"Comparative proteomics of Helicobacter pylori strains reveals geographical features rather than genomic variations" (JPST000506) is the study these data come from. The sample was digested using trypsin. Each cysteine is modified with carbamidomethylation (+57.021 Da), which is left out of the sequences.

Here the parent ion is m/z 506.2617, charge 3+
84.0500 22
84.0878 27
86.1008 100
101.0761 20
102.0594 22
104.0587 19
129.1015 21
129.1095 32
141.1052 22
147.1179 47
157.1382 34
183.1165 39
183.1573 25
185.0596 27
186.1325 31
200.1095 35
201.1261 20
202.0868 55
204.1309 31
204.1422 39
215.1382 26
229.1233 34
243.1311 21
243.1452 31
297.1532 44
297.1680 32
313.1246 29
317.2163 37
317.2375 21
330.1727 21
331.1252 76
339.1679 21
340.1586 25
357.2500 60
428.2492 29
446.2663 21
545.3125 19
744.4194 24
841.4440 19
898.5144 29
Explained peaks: 147.1179 is y1 +K; 204.1309 is y2 +G; 317.2163 is y3 +L; 446.2663 is y4 +E; 545.3125 is y5 +V; 744.4194 is y7 +AQ; 202.0868 is b2 +NS; 331.1252 is b3 +E; 129.1015 is y1-H2O; 428.2492 is y4-H2O; 185.0596 is b2-NH3; 313.1246 is b3-H2O; 297.1532 is internal PAQ
Top hit: NSEIMTPAQVELGK (99%)
PTMs: none
Calculated mass: 1515.7603 Da
Intensity explained: 36%
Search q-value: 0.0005
Observed mass: 1515.763 Da